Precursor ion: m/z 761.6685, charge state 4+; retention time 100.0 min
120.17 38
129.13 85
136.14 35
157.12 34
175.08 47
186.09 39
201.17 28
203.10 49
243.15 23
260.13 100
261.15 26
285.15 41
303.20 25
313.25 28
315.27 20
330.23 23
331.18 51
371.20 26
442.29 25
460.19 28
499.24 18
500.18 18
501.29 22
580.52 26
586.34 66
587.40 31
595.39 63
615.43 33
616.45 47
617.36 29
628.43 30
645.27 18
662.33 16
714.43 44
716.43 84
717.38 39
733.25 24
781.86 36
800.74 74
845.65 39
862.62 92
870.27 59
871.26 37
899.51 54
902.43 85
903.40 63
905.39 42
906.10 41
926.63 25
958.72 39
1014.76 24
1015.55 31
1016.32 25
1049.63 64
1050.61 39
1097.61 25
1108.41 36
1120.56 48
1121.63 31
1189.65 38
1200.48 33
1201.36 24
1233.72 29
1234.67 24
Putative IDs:
1) SDGAEGQGQGQLLIKTVKLAFSVTNNVIR	very high
Matched intensity: 47% | Backbone bonds with an ion: 13 of 28 | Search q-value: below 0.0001 | Protein: Nucleoporin NUP188 (NUP188, Q5SRE5) | Protein's organism: Homo sapiens | Neutral mass: 3042.645 Da | Order taken from the database: S1-D2, G6-Q7, G8-L12, K15-K18, F21-V23, N26-R29
Annotated peaks:
imm(F)	120.17
y1-H2O	157.12
y1 or a2	175.08
b2	203.10
b3	260.13
a4	303.20
b4	331.18
b5	460.19
b6-H2O	499.24
y4	501.29
y5	615.43
b7	645.27
y6	716.43
y6 isotope	717.38
y14^2 or y21^3	781.86
y22^3	800.74
y15^2	845.65
y8 or y16^2	902.43
b18^2	906.10
y17^2	958.72
y18^2 or b11	1015.55
y9	1049.63
y9 isotope	1050.61
y10	1120.56
y10 isotope	1121.63
y22^2	1200.48
y11	1233.72
y11 isotope	1234.67

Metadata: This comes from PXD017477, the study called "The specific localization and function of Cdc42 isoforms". Organism(s): Homo sapiens. Experimental condition: strain: HEK; material: cell lysate; extract: GFP-Trap immunoprecipitation, on-bead trypsin/LysC digest; time: 2 days after transfection. Protease: trypsin. Instrument: Orbitrap Fusion (fragmentation by HCD). Fragments were measured at unit resolution, so match them within 0.5 m/z.